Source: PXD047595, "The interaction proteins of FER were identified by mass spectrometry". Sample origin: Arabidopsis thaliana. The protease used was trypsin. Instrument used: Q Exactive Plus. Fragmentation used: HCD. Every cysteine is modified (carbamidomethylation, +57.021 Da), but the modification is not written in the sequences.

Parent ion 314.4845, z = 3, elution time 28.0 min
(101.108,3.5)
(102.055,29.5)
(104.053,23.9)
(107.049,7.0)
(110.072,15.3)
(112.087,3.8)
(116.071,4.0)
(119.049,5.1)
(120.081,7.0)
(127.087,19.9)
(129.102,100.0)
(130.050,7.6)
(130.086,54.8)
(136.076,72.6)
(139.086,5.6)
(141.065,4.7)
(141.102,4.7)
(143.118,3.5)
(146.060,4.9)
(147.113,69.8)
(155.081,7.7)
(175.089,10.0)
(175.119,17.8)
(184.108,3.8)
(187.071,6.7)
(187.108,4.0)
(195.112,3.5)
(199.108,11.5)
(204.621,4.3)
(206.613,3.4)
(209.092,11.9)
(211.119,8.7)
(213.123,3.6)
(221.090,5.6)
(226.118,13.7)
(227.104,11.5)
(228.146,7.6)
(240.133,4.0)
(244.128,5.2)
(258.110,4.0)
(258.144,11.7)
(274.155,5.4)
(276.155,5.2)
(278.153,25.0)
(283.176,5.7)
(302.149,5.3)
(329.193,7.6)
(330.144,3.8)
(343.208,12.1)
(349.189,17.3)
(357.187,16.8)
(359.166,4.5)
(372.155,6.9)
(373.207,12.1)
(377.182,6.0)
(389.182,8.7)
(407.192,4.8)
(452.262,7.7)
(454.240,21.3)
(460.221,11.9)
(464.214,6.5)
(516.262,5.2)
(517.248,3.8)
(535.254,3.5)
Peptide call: DKYGEAMK (high)
PTMs: none
Monoisotopic mass: 940.4324 Da
Observed mass: 940.432 Da
Interpreted peaks:
147.113,y1
278.153,y2
349.189,y3
535.254,y5
244.128,b2
407.192,b3
464.214,b4
129.102,y1-H2O
130.086,y1-NH3
460.221,y4-H2O
517.248,y5-H2O
226.118,b2-H2O
227.104,b2-NH3
389.182,b3-H2O
187.071,int. GE
221.090,int. YG
258.110,int. GEA
101.108,immonium K
102.055,immonium E
104.053,immonium M
136.076,immonium Y